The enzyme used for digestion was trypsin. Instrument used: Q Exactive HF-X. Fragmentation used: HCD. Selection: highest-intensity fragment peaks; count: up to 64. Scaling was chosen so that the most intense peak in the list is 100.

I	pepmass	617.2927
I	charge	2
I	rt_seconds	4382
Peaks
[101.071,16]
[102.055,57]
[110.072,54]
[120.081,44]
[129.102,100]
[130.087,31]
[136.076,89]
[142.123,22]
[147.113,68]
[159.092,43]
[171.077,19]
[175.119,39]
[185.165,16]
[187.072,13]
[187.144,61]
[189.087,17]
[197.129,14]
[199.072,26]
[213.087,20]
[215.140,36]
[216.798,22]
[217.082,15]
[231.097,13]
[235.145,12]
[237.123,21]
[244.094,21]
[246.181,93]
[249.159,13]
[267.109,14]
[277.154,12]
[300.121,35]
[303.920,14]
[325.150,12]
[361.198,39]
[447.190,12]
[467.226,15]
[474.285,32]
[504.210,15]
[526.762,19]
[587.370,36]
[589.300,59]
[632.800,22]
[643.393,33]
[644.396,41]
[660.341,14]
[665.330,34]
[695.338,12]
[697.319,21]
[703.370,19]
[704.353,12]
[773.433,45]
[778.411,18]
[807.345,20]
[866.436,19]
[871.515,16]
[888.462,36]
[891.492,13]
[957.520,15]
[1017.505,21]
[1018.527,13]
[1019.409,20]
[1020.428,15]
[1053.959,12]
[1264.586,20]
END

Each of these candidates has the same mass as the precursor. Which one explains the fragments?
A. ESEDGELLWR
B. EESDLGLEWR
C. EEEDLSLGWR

A.

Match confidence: high, 99%
Peak assignments: 102.06 = a1+, 773.43 = y6+, 159.09 = imm W, 175.12 = y1+, 361.20 = y2+, 888.46 = y7+, 587.37 = y4+, 474.29 = y3+, 199.07 = b2-H2O+, 1017.51 = y8+, 189.09 = a2+, 217.08 = b2+